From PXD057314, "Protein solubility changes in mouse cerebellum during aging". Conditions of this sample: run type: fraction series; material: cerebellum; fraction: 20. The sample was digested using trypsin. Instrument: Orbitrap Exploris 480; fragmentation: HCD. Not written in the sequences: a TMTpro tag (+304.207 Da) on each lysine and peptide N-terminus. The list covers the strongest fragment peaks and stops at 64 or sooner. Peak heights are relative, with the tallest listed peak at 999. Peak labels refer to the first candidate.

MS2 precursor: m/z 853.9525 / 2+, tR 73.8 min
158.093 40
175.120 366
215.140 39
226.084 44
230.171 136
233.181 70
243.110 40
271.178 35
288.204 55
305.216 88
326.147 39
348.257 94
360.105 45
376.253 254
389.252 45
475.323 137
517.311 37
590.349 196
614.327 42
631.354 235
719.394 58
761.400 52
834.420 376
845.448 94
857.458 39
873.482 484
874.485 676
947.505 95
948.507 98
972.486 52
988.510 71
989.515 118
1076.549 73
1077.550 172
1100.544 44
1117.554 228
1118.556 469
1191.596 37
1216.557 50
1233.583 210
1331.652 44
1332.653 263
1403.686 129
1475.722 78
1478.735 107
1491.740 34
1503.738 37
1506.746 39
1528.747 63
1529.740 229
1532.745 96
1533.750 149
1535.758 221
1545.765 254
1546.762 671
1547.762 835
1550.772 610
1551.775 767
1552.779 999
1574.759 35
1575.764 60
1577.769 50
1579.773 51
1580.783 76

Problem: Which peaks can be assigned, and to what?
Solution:
175.120: y1
288.204: y2
389.252: y3
517.311: y4
631.354: y5
873.482: y7
988.510: y8
1117.554: y9
1331.652: y11
376.253: b1
475.323: b2
590.349: b3
719.394: b4
834.420: b5
947.505: b6
1076.549: b7
158.093: y1-17
271.178: y2-17
614.327: y5-17
348.257: a1
360.105: internal DED
305.216: whole tag
948.507: b6 isotope

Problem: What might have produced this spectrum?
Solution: AVDEDLENQTLR - very strong

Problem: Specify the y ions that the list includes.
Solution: y1, y2, y3, y4, y5, y7, y8, y9 and y11.

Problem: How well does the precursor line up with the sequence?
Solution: That is an error of +5.7 ppm, since the calculated m/z is 853.9476.

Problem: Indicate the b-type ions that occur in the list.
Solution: b1, b2, b3, b4, b5, b6 and b7.